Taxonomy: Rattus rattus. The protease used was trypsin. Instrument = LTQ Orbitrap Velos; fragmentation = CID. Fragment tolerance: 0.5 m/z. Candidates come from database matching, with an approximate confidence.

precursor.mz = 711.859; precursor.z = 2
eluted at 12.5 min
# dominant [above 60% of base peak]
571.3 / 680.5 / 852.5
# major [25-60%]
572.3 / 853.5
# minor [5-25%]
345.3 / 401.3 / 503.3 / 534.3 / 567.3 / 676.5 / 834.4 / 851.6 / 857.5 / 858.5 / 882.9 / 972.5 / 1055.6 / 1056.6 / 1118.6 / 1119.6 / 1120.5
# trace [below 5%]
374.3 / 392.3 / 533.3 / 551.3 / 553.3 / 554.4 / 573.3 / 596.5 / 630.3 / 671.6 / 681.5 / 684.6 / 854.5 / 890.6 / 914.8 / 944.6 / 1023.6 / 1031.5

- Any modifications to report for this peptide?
  Yes, it carries an iTRAQ 8-plex tag on the N-terminus.

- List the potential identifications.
    (+304.21)-SSSGGGDPEGLR, 99%

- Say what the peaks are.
  345.3: y3, 571.3: y5, 857.5: y9, 944.6: y10, 1031.5: y11, 392.3: b1, 680.5: b5, 852.5: b7, 553.3: y5-H2O, 834.4: b7-H2O, 1118.6: b10-NH3, 572.3: y5 iso1, 681.5: b5 iso1, 853.5: b7 iso1, 858.5: y9 iso1

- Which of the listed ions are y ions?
  y3, y5, y9, y10 and y11.

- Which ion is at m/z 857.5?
  m/z 857.5 is assigned as y9, that is, the last 9 residues (GGGDPEGLR), charge 1+.

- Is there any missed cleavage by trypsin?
  There are none.

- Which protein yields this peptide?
  Monofunctional C1-tetrahydrofolate synthase, mitochondrial (Mthfd1l, B2GUZ3, Rattus norvegicus), residues 36 to 47.